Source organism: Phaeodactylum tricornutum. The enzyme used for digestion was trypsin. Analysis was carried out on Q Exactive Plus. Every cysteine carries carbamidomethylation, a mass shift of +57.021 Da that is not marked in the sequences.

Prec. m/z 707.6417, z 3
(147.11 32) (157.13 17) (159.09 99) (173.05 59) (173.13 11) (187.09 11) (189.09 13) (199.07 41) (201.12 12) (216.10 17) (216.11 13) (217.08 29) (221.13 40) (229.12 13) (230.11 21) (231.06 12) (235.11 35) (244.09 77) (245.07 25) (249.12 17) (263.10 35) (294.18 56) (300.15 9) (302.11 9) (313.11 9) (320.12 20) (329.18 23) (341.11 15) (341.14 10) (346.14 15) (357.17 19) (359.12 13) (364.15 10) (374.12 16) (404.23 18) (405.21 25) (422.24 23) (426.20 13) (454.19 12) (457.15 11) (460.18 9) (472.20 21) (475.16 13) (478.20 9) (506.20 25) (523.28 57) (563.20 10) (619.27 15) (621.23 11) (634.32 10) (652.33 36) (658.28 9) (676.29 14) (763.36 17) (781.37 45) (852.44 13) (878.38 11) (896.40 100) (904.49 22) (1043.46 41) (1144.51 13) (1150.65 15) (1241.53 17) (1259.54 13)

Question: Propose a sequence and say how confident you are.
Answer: N[+0.9840]GAIDFGWDTFDEETQFK
Probability: 98%

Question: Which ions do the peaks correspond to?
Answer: 147.11 y(1), 294.18 y(2), 422.24 y(3), 523.28 y(4), 652.33 y(5), 781.37 y(6), 896.40 y(7), 1043.46 y(8), 1144.51 y(9), 1259.54 y(10), 173.05 b(2), 244.09 b(3), 357.17 b(4), 472.20 b(5), 619.27 b(6), 676.29 b(7), 404.23 y(3)-H2O, 405.21 y(3)-NH3, 634.32 y(5)-H2O, 763.36 y(6)-H2O, 878.38 y(7)-H2O, 1241.53 y(10)-H2O, 454.19 b(5)-H2O, 658.28 b(7)-H2O, 216.10 a(3), 329.18 a(4), 189.09 internal-DT-CO, 199.07 internal-DT-H2O, 201.12 internal-ID-CO, 217.08 internal-DT, 221.13 internal-TF-CO, 229.12 internal-ID, 230.11 internal-TQ, 235.11 internal-DF-CO, 245.07 internal-DE, 249.12 internal-TF, 263.10 internal-DF, 300.15 internal-AID, 302.11 internal-WD, 320.12 internal-DFG, 346.14 internal-DTF-H2O, 364.15 internal-DTF, 374.12 internal-DEE, 460.18 internal-GWDT, 475.16 internal-DEET, 159.09 imm W

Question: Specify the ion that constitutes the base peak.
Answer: The ion y(7) accounts for m/z 896.40: the last 7 residues (DEETQFK), charge 1+.